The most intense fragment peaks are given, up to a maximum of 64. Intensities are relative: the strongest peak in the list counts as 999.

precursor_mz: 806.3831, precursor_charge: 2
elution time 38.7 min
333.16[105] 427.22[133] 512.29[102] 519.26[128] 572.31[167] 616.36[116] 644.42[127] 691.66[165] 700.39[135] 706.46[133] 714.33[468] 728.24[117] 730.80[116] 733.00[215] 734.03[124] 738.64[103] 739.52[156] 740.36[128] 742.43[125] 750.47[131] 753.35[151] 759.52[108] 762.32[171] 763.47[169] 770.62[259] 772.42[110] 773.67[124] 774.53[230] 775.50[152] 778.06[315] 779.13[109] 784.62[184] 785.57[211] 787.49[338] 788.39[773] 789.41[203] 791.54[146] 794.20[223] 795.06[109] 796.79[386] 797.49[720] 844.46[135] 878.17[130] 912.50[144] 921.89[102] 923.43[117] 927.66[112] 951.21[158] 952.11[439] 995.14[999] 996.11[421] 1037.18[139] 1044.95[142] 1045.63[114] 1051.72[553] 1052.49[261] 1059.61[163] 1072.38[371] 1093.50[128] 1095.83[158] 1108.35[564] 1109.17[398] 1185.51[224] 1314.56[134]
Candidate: AILELC(+57.02)DDYSVADK
Assignment confidence: 99%
Alternatives: none found
Molecular formula: C69H110N16O26S
Matched intensity: 14%
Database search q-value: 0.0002
Precursor neutral mass: 1610.752 Da
Specificity: one end was not made by the enzyme
Peak labels:
333.16[105][y3+] 427.22[133][b4+] 512.29[102][a5+] 519.26[128][y5+] 572.31[167][?] 616.36[116][?] 644.42[127][?] 691.66[165][?] 700.39[135][b6+] 706.46[133][?] 714.33[468][y12++] 728.24[117][?] 730.80[116][?] 733.00[215][?] 734.03[124][?] 738.64[103][?] 739.52[156][?] 740.36[128][?] 742.43[125][?] 750.47[131][?] 753.35[151][?] 759.52[108][?] 762.32[171][?] 763.47[169][?] 770.62[259][?] 772.42[110][?] 773.67[124][?] 774.53[230][?] 775.50[152][?] 778.06[315][?] 779.13[109][?] 784.62[184][?] 785.57[211][?] 787.49[338][?] 788.39[773][?] 789.41[203][?] 791.54[146][?] 794.20[223][?] 795.06[109][?] 796.79[386][?] 797.49[720][?] 844.46[135][?] 878.17[130][?] 912.50[144][y8+ or b8-H2O+] 921.89[102][?] 923.43[117][?] 927.66[112][?] 951.21[158][?] 952.11[439][?] 995.14[999][?] 996.11[421][?] 1037.18[139][?] 1044.95[142][?] 1045.63[114][?] 1051.72[553][?] 1052.49[261][?] 1059.61[163][?] 1072.38[371][y9+] 1093.50[128][b9+] 1095.83[158][?] 1108.35[564][?] 1109.17[398][?] 1185.51[224][y10+] 1314.56[134][y11+]

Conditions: Sample details: run type: standard; material: synthetic tryptic peptide pool. MS instrument: Orbitrap Fusion ETD | fragmentation: CID. Fragment m/z values are accurate only to about 0.5. The peptides are synthetic standards.